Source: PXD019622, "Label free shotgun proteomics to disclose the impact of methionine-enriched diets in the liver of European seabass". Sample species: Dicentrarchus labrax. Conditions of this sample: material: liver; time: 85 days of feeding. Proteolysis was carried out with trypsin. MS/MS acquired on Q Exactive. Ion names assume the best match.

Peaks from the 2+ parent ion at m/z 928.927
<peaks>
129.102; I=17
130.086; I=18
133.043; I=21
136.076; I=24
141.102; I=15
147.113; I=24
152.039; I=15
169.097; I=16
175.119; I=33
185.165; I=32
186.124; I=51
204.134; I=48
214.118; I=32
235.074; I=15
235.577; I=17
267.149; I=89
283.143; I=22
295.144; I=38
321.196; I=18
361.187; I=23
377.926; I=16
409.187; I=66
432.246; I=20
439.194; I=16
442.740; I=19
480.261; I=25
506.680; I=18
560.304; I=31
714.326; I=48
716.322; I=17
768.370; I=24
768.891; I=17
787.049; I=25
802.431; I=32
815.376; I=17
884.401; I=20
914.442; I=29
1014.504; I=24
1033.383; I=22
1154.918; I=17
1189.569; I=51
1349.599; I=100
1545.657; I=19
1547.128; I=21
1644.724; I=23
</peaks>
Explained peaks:
147.113 → y1 +K
204.134 → y2 +G
432.246 → y4 +DL
560.304 → y5 +Q
802.431 → y7 +LE
1189.569 → y11
1349.599 → y12 +C[Carbamidomethyl]
295.144 → b2 +FF
409.187 → b3 +N
129.102 → y1-H2O
130.086 → y1-NH3
186.124 → y2-H2O
716.322 → y13-NH3++
267.149 → a2
214.118 → internal-NV
361.187 → internal-FNV
133.043 → C(cam) immonium
First choice: FFNVC[Carbamidomethyl]GSQDLEQDLGK [very high, 99%]
Modified residues: carbamidomethylation on C5
Molecular formula: C80H121N21O28S
Backbone bonds with an ion: 9 of 15
Neutral mass: 1855.839 Da
Residues the ladder does not order: G6-D9, L10-E11, D13-L14